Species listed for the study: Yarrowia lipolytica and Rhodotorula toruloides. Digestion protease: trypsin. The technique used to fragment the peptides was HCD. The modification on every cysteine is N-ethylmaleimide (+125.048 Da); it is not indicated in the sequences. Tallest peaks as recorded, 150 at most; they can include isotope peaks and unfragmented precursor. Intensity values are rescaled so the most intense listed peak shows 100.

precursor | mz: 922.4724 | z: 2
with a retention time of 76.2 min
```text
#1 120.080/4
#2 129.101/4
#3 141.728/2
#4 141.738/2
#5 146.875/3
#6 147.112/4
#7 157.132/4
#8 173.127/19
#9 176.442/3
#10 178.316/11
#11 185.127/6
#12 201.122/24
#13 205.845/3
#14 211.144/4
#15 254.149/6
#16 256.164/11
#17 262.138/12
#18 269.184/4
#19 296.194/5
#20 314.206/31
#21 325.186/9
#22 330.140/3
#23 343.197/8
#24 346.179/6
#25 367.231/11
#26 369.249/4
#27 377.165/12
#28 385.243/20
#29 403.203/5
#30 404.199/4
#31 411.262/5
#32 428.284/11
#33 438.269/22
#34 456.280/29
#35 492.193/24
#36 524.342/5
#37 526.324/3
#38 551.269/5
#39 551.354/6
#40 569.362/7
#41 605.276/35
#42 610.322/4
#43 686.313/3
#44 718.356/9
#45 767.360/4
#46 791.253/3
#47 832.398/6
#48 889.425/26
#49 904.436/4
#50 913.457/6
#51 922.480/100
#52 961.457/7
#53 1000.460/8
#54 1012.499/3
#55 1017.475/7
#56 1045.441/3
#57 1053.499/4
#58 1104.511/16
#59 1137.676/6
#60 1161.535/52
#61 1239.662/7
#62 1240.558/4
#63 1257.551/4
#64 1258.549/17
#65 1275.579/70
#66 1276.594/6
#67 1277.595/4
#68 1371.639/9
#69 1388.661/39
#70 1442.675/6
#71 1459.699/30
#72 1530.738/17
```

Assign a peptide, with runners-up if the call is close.
SLLAALNGSQGNILDDDK
Confidence in the match: secure
Could also be: none in contention

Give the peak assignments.
147.112 (y1+ +K), 262.138 (y2+ +D), 377.165 (y3+ +D), 492.193 (y4+ +D), 605.276 (y5+ +L), 718.356 (y6+ +I), 832.398 (y7+ +N), 889.425 (y8+ +G), 1017.475 (y9+ +Q), 1104.511 (y10+ +S), 1161.535 (y11+ +G), 1275.579 (y12+ +N), 1388.661 (y13+ +L), 1459.699 (y14+ +A), 1530.738 (y15+ +A), 201.122 (b2+ +SL), 314.206 (b3+ +L), 385.243 (b4+ +A), 456.280 (b5+ +A), 569.362 (b6+ +L), 1239.662 (b13+), 129.101 (y1-H2O+), 1000.460 (y9-NH3+), 1257.551 (y12-H2O+), 1258.549 (y12-NH3+), 1371.639 (y13-NH3+), 686.313 (y13-NH3++), 1442.675 (y14-NH3+), 296.194 (b3-H2O+), 367.231 (b4-H2O+), 438.269 (b5-H2O+), 551.354 (b6-H2O+), 173.127 (a2+), 428.284 (a5+), 913.457 (prec-H2O++), 157.132 (internal-LA-CO), 185.127 (internal-LA), 256.164 (internal-LAA), 330.140 (internal-GSQG), 369.249 (internal-LLAA), 1276.594 (y12+ isotope), 1277.595 (y12+ 2nd isotope)

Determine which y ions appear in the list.
y1, y2, y3, y4, y5, y6, y7, y8, y9, y10, y11, y12, y13, y14 and y15.

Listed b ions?
b2, b3, b4, b5, b6 and b13.

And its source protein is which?
Dynein heavy chain, cytoplasmic (FGENESH: predicted gene_1.107, A0A0K3CAS4, Rhodotorula toruloides), residues 3769 to 3786.

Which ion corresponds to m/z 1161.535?
m/z 1161.535 represents y11+, namely the last 11 residues (GSQGNILDDDK), charge 1+.